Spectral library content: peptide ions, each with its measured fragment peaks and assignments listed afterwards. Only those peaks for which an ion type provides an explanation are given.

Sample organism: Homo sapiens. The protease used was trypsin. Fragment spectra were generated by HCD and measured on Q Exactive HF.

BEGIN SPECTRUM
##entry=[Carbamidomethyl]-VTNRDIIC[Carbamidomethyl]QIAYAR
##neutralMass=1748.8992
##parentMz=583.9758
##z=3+
129.102 | 751 [a(1)]
133.043 | 217 [imm C(cam)]
136.076 | 278 [imm Y]
157.134 | 54 [int IA-28]
158.092 | 42 [y(1)-17]
175.119 | 352 [y(1)]
185.129 | 115 [int IA]
207.113 | 113 [int AY-28]
229.131 | 108 [y(2)-17]
230.150 | 54 [a(2)]
235.107 | 99 [int AY]
246.156 | 101 [y(2)]
258.144 | 40 [b(2)]
289.096 | 151 [int C[Carbamidomethyl]Q]
322.161 | 148 [b(5)^2+]
342.201 | 52 [int DII]
378.704 | 45 [b(6)^2+]
392.192 | 53 [y(3)-17]
402.179 | 111 [int IC[Carbamidomethyl]Q]
409.218 | 201 [y(3)]
480.257 | 1000 [y(4)]
487.224 | 37 [int TNRD]
593.340 | 527 [y(5)]
626.292 | 41 [b(5)-17]
643.316 | 610 [b(5)]
721.398 | 395 [y(6)]
739.375 | 59 [b(6)-17]
746.887 | 278 [y(12)^2+]
756.401 | 718 [b(6)]
788.897 | 50 [y(13)-17^2+]
797.410 | 363 [y(13)^2+]
797.916 | 408 [y(13)^2+ 13C]
841.489 | 238 [a(7)]
864.404 | 47 [y(7)-17]
869.481 | 533 [b(7)]
881.430 | 623 [y(7)]
1029.505 | 129 [b(8)]
1157.572 | 149 [b(9)]
END SPECTRUM
Match confidence: 0.90

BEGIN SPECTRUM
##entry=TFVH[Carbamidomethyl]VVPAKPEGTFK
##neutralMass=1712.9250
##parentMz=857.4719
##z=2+
120.082 | 42 [imm F]
129.102 | 168 [y(1)-18]
130.087 | 27 [y(1)-17]
147.113 | 52 [y(1)]
169.096 | 20 [int PA]
221.128 | 200 [a(2)]
227.102 | 52 [int PE]
249.123 | 261 [b(2)]
266.161 | 190 [int VH[Carbamidomethyl]-28]
284.124 | 43 [int PEG]
294.155 | 272 [int VH[Carbamidomethyl]]
294.183 | 77 [y(2)]
297.193 | 102 [int PAK]
393.224 | 232 [int VH[Carbamidomethyl]V]
396.260 | 35 [int VPAK]
452.252 | 193 [y(4)]
514.281 | 274 [a(4)]
532.240 | 50 [int PEGTF]
542.273 | 772 [b(4)]
581.304 | 40 [y(5)]
613.346 | 331 [a(5)]
623.331 | 39 [b(5)-18]
641.340 | 724 [b(5)]
660.335 | 142 [y(6)-18]
674.872 | 45 [y(12)-18^2+]
675.361 | 43 [y(12)-17^2+]
678.346 | 905 [y(6)]
683.879 | 230 [y(12)^2+]
712.411 | 38 [a(6)]
733.409 | 95 [y(13)^2+]
740.409 | 677 [b(6)]
806.439 | 154 [y(7)]
848.462 | 55 [prec-18^2+]
848.959 | 109 [prec-17^2+]
908.505 | 45 [b(8)]
956.518 | 108 [y(9)-18]
974.530 | 1000 [y(9)]
1073.596 | 548 [y(10)]
1172.660 | 214 [y(11)]
1366.743 | 110 [y(12)]
END SPECTRUM
Match confidence: 0.90